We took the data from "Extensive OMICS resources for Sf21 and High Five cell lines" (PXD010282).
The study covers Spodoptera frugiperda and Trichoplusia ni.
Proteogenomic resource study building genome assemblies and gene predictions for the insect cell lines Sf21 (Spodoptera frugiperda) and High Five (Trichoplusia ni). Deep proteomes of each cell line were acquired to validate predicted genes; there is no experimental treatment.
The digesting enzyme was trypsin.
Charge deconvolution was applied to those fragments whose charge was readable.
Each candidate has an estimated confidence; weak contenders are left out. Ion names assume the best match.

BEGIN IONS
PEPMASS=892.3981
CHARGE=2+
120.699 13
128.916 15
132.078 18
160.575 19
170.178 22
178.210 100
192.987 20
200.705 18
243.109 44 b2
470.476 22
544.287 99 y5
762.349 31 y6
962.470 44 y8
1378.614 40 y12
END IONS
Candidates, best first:
* NQYDSDVTVW[Dioxidation]SPQGR (prob. 40%)
* anything else (prob. 60%)
Neutral mass: 1782.782 Da